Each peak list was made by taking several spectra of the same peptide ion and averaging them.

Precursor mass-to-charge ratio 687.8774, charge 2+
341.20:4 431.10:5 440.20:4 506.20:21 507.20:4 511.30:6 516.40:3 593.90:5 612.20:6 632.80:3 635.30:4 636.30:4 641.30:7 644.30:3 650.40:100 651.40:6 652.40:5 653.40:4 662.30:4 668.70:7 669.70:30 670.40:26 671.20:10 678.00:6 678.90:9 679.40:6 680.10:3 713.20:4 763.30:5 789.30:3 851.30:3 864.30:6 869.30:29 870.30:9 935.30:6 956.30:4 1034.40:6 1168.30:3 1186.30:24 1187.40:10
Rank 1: AVGIVATTGVSTEIG
Assignment confidence: very high, 99%
Monoisotopic mass: 1373.7402 Da
Explained intensity: 32%
Protein match: Sarcoplasmic/endoplasmic reticulum calcium ATPase 1 (Atp2a1, Q64578)
Order not fixed by the main ion series: A1-I4, G9-V10, T12-G15
Explained peaks: 869.30: b10 | 506.20: y5 | 678.90: p-18^2 | 870.30: b10 13C | 511.30: b6 | 864.30: y9 | 1034.40: y11 | 612.20: b7 | 935.30: y10 | 763.30: y8 | 662.30: y7 | 440.20: b5 | 713.20: b8 | 341.20: b4 | 956.30: b11 | 507.20: y5 13C | 644.30: y7-18 | 851.30: b10-18

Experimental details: Taxon: Rattus norvegicus. Ions fragmented via CID. MS2 resolution: low (0.5 m/z tolerance).